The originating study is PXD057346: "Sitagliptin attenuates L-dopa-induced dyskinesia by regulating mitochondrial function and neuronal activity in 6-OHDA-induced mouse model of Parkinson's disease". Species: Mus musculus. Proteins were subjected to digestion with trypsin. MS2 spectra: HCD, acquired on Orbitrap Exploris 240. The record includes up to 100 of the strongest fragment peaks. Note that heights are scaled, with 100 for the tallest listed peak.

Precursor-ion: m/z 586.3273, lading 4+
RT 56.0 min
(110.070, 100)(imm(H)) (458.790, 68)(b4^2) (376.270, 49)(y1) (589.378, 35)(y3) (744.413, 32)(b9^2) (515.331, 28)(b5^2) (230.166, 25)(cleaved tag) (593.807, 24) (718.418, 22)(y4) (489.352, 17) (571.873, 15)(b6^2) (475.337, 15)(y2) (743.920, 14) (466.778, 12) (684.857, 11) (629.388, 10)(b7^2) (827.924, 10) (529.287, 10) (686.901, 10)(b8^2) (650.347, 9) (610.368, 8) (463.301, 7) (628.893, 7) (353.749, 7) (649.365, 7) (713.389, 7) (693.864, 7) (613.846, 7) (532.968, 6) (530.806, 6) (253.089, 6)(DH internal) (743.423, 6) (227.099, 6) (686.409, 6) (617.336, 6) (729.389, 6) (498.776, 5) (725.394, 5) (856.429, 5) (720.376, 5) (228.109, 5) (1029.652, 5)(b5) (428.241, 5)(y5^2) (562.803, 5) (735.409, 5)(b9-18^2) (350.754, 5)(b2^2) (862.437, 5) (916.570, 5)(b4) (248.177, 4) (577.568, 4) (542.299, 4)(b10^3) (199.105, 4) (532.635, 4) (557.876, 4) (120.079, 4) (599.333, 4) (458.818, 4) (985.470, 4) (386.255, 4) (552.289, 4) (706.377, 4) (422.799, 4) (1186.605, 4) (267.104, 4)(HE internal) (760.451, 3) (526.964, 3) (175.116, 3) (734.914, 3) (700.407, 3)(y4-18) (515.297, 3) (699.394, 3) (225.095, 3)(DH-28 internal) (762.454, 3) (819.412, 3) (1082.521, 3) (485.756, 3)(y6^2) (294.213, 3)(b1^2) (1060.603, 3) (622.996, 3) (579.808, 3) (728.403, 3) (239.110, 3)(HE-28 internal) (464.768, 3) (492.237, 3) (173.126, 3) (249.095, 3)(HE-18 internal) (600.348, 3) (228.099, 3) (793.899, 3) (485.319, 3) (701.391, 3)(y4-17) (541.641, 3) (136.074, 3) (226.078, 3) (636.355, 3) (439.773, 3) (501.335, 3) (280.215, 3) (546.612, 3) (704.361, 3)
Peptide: [+229.1629]-K[+229.1629]LTDIIN[+0.9840]N[+0.9840]DHENVK[+229.1629]
Est. probability: 0.80
Alternatives: [+229.1629]-K[+229.1629]LTDIINN[+0.9840]DHENVK[+229.1629] at M+1 (confidence 0.10); [+229.1629]-K[+229.1629]LTDIIN[+0.9840]NDHENVK[+229.1629] at M+1 (confidence 0.05)
Protein: Glycerol-3-phosphate dehydrogenase 1-like protein (Gpd1l, Q3ULJ0) | Organism: Mus musculus | Neutral mass: 2341.280 Da